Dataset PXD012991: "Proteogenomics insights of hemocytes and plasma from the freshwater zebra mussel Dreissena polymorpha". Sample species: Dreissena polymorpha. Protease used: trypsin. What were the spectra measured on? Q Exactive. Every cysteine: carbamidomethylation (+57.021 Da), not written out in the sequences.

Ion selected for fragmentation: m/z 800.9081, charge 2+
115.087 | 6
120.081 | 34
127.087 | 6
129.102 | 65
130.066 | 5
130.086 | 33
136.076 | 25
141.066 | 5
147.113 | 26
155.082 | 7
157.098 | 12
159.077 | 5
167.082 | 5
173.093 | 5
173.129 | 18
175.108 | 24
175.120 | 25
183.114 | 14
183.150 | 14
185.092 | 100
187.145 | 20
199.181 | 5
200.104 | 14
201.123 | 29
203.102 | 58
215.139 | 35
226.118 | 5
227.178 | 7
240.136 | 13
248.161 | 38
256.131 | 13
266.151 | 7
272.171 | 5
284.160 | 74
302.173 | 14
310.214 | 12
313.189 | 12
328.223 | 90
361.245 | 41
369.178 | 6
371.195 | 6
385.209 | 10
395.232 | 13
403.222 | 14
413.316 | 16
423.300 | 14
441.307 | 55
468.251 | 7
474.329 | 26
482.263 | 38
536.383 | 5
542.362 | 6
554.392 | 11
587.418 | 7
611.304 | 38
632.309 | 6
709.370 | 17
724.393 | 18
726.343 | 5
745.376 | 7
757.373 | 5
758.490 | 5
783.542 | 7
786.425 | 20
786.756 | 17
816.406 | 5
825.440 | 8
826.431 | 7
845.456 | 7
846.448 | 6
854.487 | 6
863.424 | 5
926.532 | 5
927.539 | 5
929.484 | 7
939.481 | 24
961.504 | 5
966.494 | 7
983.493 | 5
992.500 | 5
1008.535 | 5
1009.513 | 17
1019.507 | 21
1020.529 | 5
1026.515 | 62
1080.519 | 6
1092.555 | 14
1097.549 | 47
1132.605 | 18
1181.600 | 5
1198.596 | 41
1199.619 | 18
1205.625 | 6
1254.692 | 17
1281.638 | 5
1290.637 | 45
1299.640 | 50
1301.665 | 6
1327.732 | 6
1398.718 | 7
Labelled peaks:
147.113,y1
248.161,y2
395.232,y3
482.263,y4
611.304,y5
724.393,y6
825.440,y7
939.481,y8
1026.515,y9
1097.549,y10
1198.596,y11
1299.640,y12
1398.718,y13
203.102,b2
302.173,b3
403.222,b4
129.102,y1-H2O
130.086,y1-NH3
1080.519,y10-NH3
1281.638,y12-H2O
185.092,b2-H2O
284.160,b3-H2O
385.209,b4-H2O
175.108,a2
141.066,AS-H2O internal
155.082,TA-H2O internal
159.077,AS internal
173.093,TA internal
173.129,TV-CO internal
183.114,TV-H2O internal
187.145,TI-CO internal
201.123,TV internal
215.139,TI internal
120.081,F immonium
Call: TTVTTASNTIESFTK [confident]
Mods: none | Theoretical neutral mass: 1599.7992 Da | Error: +1.5 ppm | Intensity explained: 54% | Bond coverage: 13 of 14 | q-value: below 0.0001 | Source protein: Dolichyl-diphosphooligosaccharide--protein glycosyltransferase subunit 1 (DPMN_005286, A0A9D4MRV9) | Protein positions: 172-186 | Species: Dreissena polymorpha